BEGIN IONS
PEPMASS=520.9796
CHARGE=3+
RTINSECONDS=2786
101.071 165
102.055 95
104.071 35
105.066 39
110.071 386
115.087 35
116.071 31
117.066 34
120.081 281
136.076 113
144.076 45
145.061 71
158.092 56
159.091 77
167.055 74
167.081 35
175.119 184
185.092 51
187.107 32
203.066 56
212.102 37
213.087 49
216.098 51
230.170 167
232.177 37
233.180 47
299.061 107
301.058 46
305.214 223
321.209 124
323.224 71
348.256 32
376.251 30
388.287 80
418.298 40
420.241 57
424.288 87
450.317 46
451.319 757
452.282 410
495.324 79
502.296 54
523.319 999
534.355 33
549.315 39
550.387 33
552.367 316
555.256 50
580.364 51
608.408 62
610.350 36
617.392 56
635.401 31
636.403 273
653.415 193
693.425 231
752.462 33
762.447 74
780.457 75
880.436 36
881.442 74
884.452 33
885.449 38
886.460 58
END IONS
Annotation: y_1 = 451.319, y_2 = 552.367, y_3 = 653.415, b_1 = 452.282, b_2 = 523.319, b_3 = 636.403, b_4 = 693.425, b_5 = 780.457, y_2-H2O = 534.355, y_3-H2O = 635.401, b_5-H2O = 762.447, a_1 = 424.288, a_2 = 495.324, a_3 = 608.408, a_5 = 752.462, int GS-CO = 117.066, int GS = 145.061, int SQ = 216.098, imm(Q) = 101.071, imm(F) = 120.081, cleaved tag = 305.214
Best match: [TMTpro]-FAIGSQTTK[TMTpro], probability 99%
Modifications: a TMTpro tag on the N-terminus and a TMTpro tag on K9
Elemental formula: C58[13C]14H119N13[15N]4O20
Monoisotopic mass: 1559.9168 Da
Explained intensity: 61%
Bond coverage: 8 of 8
Peptide ends: one end was not made by the enzyme

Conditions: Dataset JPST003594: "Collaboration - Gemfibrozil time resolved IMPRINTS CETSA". The analysed material came from Homo sapiens. The sample: strain: PC3; fraction: 18. The proteins had been digested by trypsin. Instrument: Q Exactive; fragmentation: HCD.